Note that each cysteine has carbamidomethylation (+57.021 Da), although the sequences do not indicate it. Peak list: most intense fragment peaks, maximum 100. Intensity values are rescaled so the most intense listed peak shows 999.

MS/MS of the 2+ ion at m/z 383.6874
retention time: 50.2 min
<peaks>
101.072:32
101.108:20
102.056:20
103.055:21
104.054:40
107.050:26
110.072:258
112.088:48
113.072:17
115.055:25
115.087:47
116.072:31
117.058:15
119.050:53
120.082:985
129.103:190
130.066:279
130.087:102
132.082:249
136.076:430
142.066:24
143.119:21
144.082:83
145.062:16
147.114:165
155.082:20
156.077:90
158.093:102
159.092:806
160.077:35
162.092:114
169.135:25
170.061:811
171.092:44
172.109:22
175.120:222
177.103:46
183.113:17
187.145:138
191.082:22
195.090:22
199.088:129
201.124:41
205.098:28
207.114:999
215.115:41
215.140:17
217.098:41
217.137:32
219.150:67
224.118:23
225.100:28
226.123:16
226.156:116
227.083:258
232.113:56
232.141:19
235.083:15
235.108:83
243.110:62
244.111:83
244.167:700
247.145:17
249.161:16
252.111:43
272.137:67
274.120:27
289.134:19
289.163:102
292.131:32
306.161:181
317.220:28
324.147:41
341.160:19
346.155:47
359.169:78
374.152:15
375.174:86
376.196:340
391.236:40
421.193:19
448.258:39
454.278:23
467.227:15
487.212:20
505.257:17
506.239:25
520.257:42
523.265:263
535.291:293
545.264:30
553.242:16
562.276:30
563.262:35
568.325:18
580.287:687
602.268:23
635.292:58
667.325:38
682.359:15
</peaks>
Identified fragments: R-NH3 immonium at 112.088 | F immonium at 120.082 | y1-NH3 at 158.093 | W immonium at 159.092 | y1 at 175.120 | y2-NH3 at 215.115 | y2 at 232.141 | b2 at 244.111 | y3-NH3 at 272.137 | int GFS-H2O at 274.120 | y3 at 289.163 | int GFS at 292.131 | y4-NH3 at 359.169 | p-NH3^2+ at 375.174 | y4 at 376.196 | y5-H2O at 505.257 | y5-NH3 at 506.239 | y5 at 523.265 | y6-H2O at 562.276 | y6-NH3 at 563.262 | y6 at 580.287
Best hit: WGFSGGR (0.99)
Modified residues: none
Bond coverage: 6 of 6
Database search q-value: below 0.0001
Order not fixed by the main ion series: none

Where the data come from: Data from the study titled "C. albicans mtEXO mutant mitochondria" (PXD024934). Biological source: Candida albicans. Sample details: material: isolated mitochondria; extract: FASP trypsin digest. The proteins were cleaved with trypsin. The measurements used LTQ Orbitrap Elite as the mass spectrometer and HCD for fragmentation.